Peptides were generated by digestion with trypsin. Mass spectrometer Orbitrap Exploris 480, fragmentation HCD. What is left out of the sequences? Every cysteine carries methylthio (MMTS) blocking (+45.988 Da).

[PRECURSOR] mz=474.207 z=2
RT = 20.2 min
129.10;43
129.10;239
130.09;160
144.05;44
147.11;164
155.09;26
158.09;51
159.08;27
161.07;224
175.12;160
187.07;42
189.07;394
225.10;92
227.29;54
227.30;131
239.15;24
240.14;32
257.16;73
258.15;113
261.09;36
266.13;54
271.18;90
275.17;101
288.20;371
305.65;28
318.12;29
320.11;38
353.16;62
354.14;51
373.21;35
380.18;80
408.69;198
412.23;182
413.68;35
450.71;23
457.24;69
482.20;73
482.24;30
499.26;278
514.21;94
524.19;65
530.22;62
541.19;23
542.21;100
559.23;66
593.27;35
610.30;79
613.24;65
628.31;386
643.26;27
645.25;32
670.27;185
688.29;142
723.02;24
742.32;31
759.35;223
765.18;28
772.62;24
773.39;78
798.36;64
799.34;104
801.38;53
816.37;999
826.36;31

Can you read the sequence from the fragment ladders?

A neutral mass of 946.399 Da follows from the precursor at m/z 474.207 with charge 2+.

y series, read from the C-terminus, starting from water plus a proton (19.018):
y1 147.11: +128.09 = K
y2 275.17: +128.06 = Q
y3 412.23: +137.06 = H
y4 499.26: +87.03 = S
y5 628.31: +129.05 = E
y6 759.35: +131.04 = M
y7 816.37: +57.02 = G
From the final y ion to the full peptide (MH+): 131.04 = M

From a start of one proton (1.007), the b ions read from the N-terminal end:
b2 189.07: +188.06 = tentatively G + M, or S + T, order unknown
b3 320.11: +131.04 = M

The sequence assigned to this spectrum is MGMESHQK, and its computed mass is 946.400 Da.

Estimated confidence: 0.99
Ion assignments:
m/z 129.10: y1-H2O
m/z 130.09: y1-NH3
m/z 147.11: y1
m/z 161.07: a2
m/z 189.07: b2
m/z 225.10: internal SH
m/z 257.16: y2-H2O
m/z 258.15: y2-NH3
m/z 261.09: internal ME
m/z 266.13: internal HQ
m/z 275.17: y2
m/z 305.65: y5-H2O++
m/z 320.11: b3
m/z 353.16: internal SHQ
m/z 354.14: internal ESH
m/z 380.18: y6++
m/z 408.69: y7++
m/z 412.23: y3
m/z 482.20: internal ESHQ
m/z 482.24: y4-NH3
m/z 499.26: y4
m/z 610.30: y5-H2O
m/z 628.31: y5
m/z 742.32: y6-NH3
m/z 759.35: y6
m/z 798.36: y7-H2O
m/z 799.34: y7-NH3
m/z 816.37: y7